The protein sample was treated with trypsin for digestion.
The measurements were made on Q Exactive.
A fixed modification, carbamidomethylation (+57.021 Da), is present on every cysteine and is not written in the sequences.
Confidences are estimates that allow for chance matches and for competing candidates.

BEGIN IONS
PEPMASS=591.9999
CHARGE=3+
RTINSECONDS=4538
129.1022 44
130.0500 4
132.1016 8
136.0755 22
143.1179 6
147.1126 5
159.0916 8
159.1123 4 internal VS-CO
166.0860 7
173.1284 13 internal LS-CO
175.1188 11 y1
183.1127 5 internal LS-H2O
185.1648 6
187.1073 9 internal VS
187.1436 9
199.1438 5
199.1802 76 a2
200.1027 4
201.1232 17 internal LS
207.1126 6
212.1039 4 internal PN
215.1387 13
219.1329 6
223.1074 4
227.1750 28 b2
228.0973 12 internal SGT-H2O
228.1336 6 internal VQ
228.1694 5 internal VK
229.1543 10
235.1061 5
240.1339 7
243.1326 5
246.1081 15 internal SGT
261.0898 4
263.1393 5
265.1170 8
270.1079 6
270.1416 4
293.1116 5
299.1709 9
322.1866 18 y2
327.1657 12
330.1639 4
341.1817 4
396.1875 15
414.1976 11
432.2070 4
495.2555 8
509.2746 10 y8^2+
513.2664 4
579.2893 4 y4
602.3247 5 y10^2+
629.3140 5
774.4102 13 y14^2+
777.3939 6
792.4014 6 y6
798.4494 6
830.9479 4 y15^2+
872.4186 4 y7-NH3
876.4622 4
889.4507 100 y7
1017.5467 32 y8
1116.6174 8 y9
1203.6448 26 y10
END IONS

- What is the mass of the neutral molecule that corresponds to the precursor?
  It comes to 1772.978 Da, via (m/z − 1.00728) × 3.

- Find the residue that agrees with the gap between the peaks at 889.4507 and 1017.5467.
  Observed difference: 128.0960. Matching residue: lysine (K). Residue mass: 128.0950.

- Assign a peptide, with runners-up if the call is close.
  ILSGTVSVKPNVQEFR (0.99)

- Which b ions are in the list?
  b2.

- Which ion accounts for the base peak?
  At m/z 889.4507: y7, corresponding to the last 7 residues (PNVQEFR), charge 1+.

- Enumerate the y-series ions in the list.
  y1, y2, y4, y6, y7, y8, y9, y10, y14 and y15.